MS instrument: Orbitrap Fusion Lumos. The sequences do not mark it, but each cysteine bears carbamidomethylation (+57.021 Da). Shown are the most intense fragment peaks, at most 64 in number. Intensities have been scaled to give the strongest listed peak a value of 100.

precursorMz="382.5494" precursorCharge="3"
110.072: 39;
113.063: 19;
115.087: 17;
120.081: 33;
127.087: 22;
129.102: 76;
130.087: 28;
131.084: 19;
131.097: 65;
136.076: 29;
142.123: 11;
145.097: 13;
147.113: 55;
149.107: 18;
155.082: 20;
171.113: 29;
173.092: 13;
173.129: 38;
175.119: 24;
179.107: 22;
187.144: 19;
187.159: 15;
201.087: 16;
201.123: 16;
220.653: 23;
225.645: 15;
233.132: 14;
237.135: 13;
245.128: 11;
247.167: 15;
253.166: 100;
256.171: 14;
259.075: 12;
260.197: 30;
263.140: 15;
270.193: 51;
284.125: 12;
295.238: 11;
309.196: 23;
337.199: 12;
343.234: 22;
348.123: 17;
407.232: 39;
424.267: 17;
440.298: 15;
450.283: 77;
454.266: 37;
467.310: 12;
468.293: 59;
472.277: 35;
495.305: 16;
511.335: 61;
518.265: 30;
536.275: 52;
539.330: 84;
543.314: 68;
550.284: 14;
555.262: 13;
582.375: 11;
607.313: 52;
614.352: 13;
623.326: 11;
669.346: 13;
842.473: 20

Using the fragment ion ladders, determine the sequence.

Precursor (3+) at m/z 382.5494: neutral mass 1144.626 Da.

y ladder (C-terminus first), start = water + proton (19.018):
y1 147.113: +128.095 = K
y2 260.197: +113.084 = L/I
y3 407.232: +147.035 = M(+15.99)
y4 536.275: +129.043 = E
y5 607.313: +71.038 = A
From the end of the y ladder to the whole peptide (MH+): 538.32 = a gap (residues unknown)

The b-ion series, read from the N-terminus, with a start of 1.007 (one proton):
b2 270.193: +269.186 = possibly L/I + R (order not shown)
b4 468.293: +198.100 = possibly P + T (order not shown)
b5 539.330: +71.037 = A

From these steps alone: <gap 269.186><gap 198.100>AAEM(ox)LK. Read L as L or I.

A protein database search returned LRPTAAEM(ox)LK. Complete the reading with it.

- LR: calculated 269.185, observed 269.186
- PT: calculated 198.100, observed 198.100
The peptide's calculated mass is 1144.627 Da.

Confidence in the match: near certain, 99%
Peak annotations: 127.087 = b2-NH3^2+, 129.102 = y1-H2O, 130.087 = y1-NH3, 147.113 = y1, 175.119 = b3-H2O^2+, 225.645 = b4-H2O^2+, 253.166 = b2-NH3, 260.197 = y2, 270.193 = b2, 343.234 = y3-CH4SO, 348.123 = internal-AEM(ox), 407.232 = y3, 440.298 = a4, 450.283 = b4-H2O, 468.293 = b4, 472.277 = y4-CH4SO, 511.335 = a5, 518.265 = y4-H2O, 536.275 = y4, 539.330 = b5, 543.314 = y5-CH4SO, 607.313 = y5, 614.352 = y6-CH4SO